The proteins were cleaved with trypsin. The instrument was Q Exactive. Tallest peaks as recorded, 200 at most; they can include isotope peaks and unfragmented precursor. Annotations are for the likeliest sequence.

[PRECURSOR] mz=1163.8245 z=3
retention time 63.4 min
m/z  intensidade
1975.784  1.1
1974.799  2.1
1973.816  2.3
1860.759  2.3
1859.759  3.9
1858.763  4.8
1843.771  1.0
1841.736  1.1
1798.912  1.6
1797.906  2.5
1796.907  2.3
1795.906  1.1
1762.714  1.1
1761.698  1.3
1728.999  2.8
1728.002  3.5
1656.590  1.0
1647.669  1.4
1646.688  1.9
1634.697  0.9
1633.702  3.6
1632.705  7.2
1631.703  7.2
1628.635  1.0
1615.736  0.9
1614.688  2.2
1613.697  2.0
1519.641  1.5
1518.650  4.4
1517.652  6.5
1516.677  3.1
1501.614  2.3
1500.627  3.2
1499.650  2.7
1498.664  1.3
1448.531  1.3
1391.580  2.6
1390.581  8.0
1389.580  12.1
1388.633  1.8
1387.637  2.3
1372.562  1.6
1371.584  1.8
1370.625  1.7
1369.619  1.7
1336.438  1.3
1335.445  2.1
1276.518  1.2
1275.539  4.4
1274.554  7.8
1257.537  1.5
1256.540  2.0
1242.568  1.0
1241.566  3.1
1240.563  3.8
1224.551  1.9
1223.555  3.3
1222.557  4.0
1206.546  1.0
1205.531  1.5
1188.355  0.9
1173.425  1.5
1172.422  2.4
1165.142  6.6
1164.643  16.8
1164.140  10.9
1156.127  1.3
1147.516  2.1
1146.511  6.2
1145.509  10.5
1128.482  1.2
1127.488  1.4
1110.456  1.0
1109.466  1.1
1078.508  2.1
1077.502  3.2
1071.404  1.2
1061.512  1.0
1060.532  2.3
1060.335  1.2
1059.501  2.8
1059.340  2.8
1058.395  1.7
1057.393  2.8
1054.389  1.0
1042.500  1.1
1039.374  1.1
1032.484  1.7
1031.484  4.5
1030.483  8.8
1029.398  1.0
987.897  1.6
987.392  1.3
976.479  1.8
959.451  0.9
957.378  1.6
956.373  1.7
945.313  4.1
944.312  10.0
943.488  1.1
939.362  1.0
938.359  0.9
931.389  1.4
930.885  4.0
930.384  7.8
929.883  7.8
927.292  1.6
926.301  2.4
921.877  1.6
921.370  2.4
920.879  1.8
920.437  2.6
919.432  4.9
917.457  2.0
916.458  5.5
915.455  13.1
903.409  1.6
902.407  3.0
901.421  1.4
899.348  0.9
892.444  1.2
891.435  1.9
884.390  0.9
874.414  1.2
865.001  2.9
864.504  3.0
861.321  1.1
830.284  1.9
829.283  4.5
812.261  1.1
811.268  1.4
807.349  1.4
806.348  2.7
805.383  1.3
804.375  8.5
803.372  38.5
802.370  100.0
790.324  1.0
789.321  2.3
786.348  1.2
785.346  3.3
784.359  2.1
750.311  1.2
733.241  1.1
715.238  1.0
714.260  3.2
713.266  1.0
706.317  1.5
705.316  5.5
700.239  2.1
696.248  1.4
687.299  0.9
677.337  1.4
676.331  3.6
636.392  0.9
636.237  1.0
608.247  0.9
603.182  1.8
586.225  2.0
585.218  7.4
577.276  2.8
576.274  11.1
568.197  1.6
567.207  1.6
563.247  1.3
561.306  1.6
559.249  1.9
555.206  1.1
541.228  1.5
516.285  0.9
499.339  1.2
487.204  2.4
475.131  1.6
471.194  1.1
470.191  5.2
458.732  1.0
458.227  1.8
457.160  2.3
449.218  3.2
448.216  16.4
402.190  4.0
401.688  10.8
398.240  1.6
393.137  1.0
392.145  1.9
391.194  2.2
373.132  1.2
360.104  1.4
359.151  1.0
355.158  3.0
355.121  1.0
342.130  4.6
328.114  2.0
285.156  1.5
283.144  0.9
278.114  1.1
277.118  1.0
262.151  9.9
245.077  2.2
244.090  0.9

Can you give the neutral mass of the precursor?
Take the m/z, subtract 1.00728, multiply what remains by 3, and you get 3488.452 Da.

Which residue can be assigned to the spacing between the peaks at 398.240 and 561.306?
Measured gap 163.066 versus residue mass 163.063: a match to tyrosine (Y).

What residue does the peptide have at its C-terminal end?
Arginine, written R.

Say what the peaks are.
244.090 is internal-QD; 245.077 is internal-ED; 262.151 is y(2)+; 277.118 is internal-FE; 278.114 is internal-NY; 285.156 is internal-GIN; 328.114 is internal-DPD; 342.130 is internal-EDP; 355.121 is internal-DEQ-H2O; 355.158 is internal-PEQ; 360.104 is internal-DED; 373.132 is internal-DEQ; 391.194 is y(3)+; 392.145 is internal-FED; 393.137 is internal-NYD; 398.240 is b(4)+; 401.688 is y(7)++; 402.190 is y(7)++ iso1; 448.216 is y(4)+; 449.218 is y(4)+ iso1; 457.160 is internal-EDPD; 458.227 is y(8)++; 458.732 is y(8)++ iso1; 470.191 is internal-PDEQ; 471.194 is internal-PDEQ iso1; 475.131 is internal-DEDD; 541.228 is internal-TYFE; 555.206 is internal-YFED; 559.249 is y(5)-NH3+; 561.306 is b(5)+; 576.274 is y(5)+; 577.276 is y(5)+ iso1; 585.218 is internal-PDEQD; 586.225 is internal-PDEQD iso1; 676.331 is b(6)+; 677.337 is b(6)+ iso1; 705.316 is y(6)+; 706.317 is y(6)+ iso1; 714.260 is internal-PDEQDE; 750.311 is y(13)-H2O++; 784.359 is y(7)-H2O+; 785.346 is y(7)-NH3+; 786.348 is y(7)-NH3+ iso1; 802.370 is y(7)+; 803.372 is y(7)+ iso1; 804.375 is y(7)+ iso2; 805.383 is y(7)+ iso3; 891.435 is a(8)+; 892.444 is a(8)+ iso1; 901.421 is b(8)-H2O+; 902.407 is b(8)-NH3+; 903.409 is b(8)-NH3+ iso1; 915.455 is y(8)+; 916.458 is y(8)+ iso1; 917.457 is y(8)+ iso2; 919.432 is b(8)+; 920.437 is b(8)+ iso1; 920.879 is y(16)-H2O++; 921.370 is y(16)-NH3++; 921.877 is y(16)-NH3++ iso1; 929.883 is y(16)++; 930.384 is y(16)++ iso1; 930.885 is y(16)++ iso2; 931.389 is y(16)++ iso3; 987.392 is y(17)++; 987.897 is y(17)++ iso1; 1030.483 is y(9)+; 1031.484 is y(9)+ iso1; 1032.484 is y(9)+ iso2; 1077.502 is b(10)+; 1078.508 is b(10)+ iso1; 1127.488 is y(10)-H2O+; 1128.482 is y(10)-H2O+ iso1; 1145.509 is y(10)+; 1146.511 is y(10)+ iso1; 1147.516 is y(10)+ iso2; 1222.557 is b(11)-H2O+; 1223.555 is b(11)-H2O+ iso1; 1224.551 is b(11)-H2O+ iso2; 1240.563 is b(11)+; 1241.566 is b(11)+ iso1; 1242.568 is b(11)+ iso2; 1256.540 is y(11)-H2O+; 1257.537 is y(11)-H2O+ iso1; 1274.554 is y(11)+; 1275.539 is y(11)+ iso1; 1369.619 is b(12)-H2O+; 1370.625 is b(12)-H2O+ iso1; 1372.562 is y(12)-NH3+; 1387.637 is b(12)+; 1388.633 is b(12)+ iso1; 1389.580 is y(12)+; 1390.581 is y(12)+ iso1; 1391.580 is y(12)+ iso2; 1498.664 is b(13)-H2O+; 1499.650 is b(13)-NH3+; 1516.677 is b(13)+; 1613.697 is b(14)-H2O+; 1614.688 is b(14)-NH3+; 1631.703 is b(14)+; 1632.705 is b(14)+ iso1; 1633.702 is b(14)+ iso2; 1634.697 is b(14)+ iso3; 1646.688 is y(14)+; 1647.669 is y(14)+ iso1; 1761.698 is y(15)+; 1762.714 is y(15)+ iso1; 1841.736 is y(16)-NH3+; 1843.771 is b(16)+; 1858.763 is y(16)+; 1859.759 is y(16)+ iso1; 1860.759 is y(16)+ iso2

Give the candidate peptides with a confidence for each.
IGINYDGWGTYFEDPDEQDEDDLPEQGESR (99%)
Probably co-isolated: DLEEIPQNIVADLQIHPVKR [z=2] - 487.204 is b(4)+; 499.339 is y(4)+; 636.392 is y(5)+; 1728.002 is y(15)+